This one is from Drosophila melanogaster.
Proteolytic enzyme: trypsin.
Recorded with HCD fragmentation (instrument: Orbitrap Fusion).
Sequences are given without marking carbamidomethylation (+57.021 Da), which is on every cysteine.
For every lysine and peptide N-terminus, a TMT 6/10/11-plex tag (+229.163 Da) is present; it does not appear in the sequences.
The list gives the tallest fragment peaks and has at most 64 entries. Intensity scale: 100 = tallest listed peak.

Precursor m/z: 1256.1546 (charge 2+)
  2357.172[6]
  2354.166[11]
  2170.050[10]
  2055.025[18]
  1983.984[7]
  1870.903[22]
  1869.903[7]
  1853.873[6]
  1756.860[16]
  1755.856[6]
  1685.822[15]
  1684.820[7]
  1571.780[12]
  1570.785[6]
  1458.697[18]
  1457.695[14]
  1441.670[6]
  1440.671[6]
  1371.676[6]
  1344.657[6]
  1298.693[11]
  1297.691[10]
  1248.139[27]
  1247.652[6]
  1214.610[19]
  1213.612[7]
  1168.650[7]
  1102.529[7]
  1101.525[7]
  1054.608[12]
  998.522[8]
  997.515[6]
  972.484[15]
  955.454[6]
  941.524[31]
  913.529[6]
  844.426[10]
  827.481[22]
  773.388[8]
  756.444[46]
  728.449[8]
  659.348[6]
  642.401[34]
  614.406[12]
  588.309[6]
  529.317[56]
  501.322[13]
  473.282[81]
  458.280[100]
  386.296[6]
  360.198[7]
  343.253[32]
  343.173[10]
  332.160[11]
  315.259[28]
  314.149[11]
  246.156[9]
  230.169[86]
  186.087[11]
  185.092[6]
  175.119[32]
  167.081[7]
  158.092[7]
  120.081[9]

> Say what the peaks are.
{"y1-NH3": 158.09, "y1": 175.12, "NA internal": 186.09, "tag ion": 230.17, "y2": 246.16, "a1": 315.26, "y3-NH3": 343.17, "b1": 343.25, "y3": 360.20, "b2": 458.28, "y4": 473.28, "a3": 501.32, "b3": 529.32, "y5": 588.31, "a4": 614.41, "b4": 642.40, "y6": 659.35, "a5": 728.45, "b5": 756.44, "y7": 773.39, "b6": 827.48, "y8": 844.43, "a7": 913.53, "b7": 941.52, "y9-NH3": 955.45, "y9": 972.48, "b8": 1054.61, "y10": 1101.53, "y10 iso1": 1102.53, "b9": 1168.65, "y11": 1214.61, "b10": 1297.69, "b10 iso1": 1298.69, "y13-NH3": 1440.67, "y13-NH3 iso1": 1441.67, "y13": 1457.70, "y13 iso1": 1458.70, "y14": 1570.79, "y15": 1684.82, "y16": 1755.86, "y17": 1869.90}

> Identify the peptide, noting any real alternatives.
IDALNANINELEQANADLNAR (99%)

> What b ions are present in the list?
b1, b2, b3, b4, b5, b6, b7, b8, b9 and b10.

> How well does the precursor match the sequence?
m/z calculated: 1256.1537. Resulting error: +0.7 ppm.

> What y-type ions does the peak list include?
y1, y2, y3, y4, y5, y6, y7, y8, y9, y10, y11, y13, y14, y15, y16 and y17.